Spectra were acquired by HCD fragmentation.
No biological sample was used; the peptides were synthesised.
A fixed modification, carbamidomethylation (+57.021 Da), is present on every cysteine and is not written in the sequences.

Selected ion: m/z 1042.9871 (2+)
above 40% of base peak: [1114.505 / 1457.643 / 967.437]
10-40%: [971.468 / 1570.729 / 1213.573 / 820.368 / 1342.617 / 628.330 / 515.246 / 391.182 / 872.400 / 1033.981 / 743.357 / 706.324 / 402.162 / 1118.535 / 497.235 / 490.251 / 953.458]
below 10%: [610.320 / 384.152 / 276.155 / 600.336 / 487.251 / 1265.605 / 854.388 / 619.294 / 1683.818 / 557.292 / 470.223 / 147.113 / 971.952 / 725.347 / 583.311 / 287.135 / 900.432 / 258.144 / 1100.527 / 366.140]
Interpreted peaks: 147.113 = y1; 258.144 = y2-H2O; 276.155 = y2; 287.135 = b4; 384.152 = b5-H2O; 391.182 = y3; 402.162 = b5; 487.251 = a6; 490.251 = y4; 497.235 = b6-H2O; 515.246 = b6; 600.336 = a7; 610.320 = b7-H2O; 619.294 = y5; 628.330 = b7; 706.324 = y6; 725.347 = b8-H2O; 743.357 = b8; 820.368 = y7; 854.388 = b9-H2O; 872.400 = b9; 953.458 = b10-H2O; 967.437 = y8; 971.468 = b10; 971.952 = y17++; 1033.981 = precursor-H2O++; 1100.527 = b11-H2O; 1114.505 = y9; 1118.535 = b11; 1213.573 = y10; 1265.605 = b12; 1342.617 = y11; 1457.643 = y12; 1570.729 = y13; 1683.818 = y14
Candidate peptides:
1. AAGSDLLDEVFFNSEVDEK, probability 0.99
Neutral mass: 2083.960 Da